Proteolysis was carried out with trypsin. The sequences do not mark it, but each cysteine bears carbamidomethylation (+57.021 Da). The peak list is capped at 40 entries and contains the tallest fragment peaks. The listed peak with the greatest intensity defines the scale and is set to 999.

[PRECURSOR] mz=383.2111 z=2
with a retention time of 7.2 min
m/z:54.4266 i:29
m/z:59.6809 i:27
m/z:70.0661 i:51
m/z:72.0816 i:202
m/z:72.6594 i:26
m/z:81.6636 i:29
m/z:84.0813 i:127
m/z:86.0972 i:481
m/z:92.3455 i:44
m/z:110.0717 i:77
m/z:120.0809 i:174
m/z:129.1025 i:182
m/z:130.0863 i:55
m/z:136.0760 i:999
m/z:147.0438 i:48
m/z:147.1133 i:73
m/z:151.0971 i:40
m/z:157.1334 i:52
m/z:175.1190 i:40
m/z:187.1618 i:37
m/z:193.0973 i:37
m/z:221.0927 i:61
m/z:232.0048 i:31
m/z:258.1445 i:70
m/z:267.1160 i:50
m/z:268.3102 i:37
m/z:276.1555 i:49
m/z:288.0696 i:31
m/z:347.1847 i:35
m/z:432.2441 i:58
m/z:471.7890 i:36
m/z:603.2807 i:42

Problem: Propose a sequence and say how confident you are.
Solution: YGLGVEK, probable, 95%

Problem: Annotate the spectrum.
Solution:
- Imm-V, 72.0816
- Imm-K-NH3, 84.0813
- Imm-L/I, 86.0972
- y(1)-H2O, 129.1025
- y(1)-NH3, 130.0863
- Imm-Y, 136.0760
- y(1), 147.1133
- a(2), 193.0973
- b(2), 221.0927
- y(2)-H2O, 258.1445
- y(2), 276.1555
- y(4), 432.2441

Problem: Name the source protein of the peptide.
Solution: beta-lactamase (BCM300_01451, A0A238GWY1, Helicobacter pylori), residues 221 to 227; the same sequence is also encoded elsewhere (other genes: 33).